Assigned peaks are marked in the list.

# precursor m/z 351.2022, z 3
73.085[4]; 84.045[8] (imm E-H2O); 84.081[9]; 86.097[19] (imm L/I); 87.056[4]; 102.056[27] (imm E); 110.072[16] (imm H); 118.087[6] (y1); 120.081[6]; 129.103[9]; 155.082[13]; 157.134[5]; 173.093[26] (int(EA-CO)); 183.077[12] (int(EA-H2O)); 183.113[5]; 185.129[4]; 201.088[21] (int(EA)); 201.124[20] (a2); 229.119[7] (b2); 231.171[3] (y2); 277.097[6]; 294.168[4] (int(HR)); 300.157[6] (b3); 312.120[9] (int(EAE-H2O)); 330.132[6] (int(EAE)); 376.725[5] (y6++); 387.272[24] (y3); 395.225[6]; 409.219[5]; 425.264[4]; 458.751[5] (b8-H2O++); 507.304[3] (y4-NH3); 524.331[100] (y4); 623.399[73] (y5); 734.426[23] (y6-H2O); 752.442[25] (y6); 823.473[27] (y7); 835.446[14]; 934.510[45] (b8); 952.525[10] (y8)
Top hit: VEAEVHRLV
Confidence in the match: confident
Molecular formula: C46H78N14O14
Precursor mass error: +2.4 ppm
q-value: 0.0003

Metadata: The analysed material came from Homo sapiens. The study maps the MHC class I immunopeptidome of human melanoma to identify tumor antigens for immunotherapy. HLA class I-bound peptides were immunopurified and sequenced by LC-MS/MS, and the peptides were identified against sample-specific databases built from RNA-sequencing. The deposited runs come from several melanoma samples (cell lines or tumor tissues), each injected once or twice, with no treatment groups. Conditions of this sample: extract: MHC class I immunoprecipitated peptides. The peptides under study were measured in the absence of a protease digestion step. Mass spectrometer: orbitrap.